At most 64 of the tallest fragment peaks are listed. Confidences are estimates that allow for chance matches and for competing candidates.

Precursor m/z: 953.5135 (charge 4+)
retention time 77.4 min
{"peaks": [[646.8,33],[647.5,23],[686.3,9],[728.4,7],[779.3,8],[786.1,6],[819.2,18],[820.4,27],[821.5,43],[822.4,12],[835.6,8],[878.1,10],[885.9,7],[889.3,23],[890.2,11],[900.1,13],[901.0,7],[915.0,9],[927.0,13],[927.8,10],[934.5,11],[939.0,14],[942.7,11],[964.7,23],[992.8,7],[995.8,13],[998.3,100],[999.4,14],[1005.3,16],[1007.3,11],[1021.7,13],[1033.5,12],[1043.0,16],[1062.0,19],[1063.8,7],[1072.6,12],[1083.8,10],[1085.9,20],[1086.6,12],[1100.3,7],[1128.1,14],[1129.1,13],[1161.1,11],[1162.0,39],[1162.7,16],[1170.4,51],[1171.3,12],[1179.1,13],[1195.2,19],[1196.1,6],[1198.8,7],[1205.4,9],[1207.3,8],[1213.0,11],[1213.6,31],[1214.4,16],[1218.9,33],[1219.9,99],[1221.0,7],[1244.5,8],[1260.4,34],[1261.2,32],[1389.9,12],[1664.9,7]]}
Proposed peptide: [TMT6plex]-VTFQDK[TMT6plex]DYTIEEIEAGRLPNPHLGPVEER (0.99)
Elemental formula: C164[13C]8H270N42[15N]2O53; Monoisotopic mass: 3809.9994 Da; Backbone bonds with an ion: 13 of 28; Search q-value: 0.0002; Species: Mus musculus; Neutral mass: 3810.025 Da
Ion assignments: b7++ (646.8); y6+ (686.3); b8++ (728.4); b9++ (779.3); b5+ (820.4); y15++ (821.5); b10++ (835.6); y16++ (885.9); b11++ (900.1); b20+++ (927.0); y17++ (942.7); b12++ (964.7); y24+++ or y18-H2O++ (998.3); y18++ (1007.3); y9+ (1033.5); b14++ (1085.9); y20++ or y27+++ (1128.1); y28+++ (1162.0); y21++ (1179.1); b17-H2O++ (1218.9); y11+ (1244.5); y22++ (1260.4); b20++ (1389.9)

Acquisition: Taxon: Mus musculus. The protease here was trypsin. Instrument = LTQ Orbitrap Velos; fragmentation = CID. Expect fragment mass errors of up to 0.5 m/z.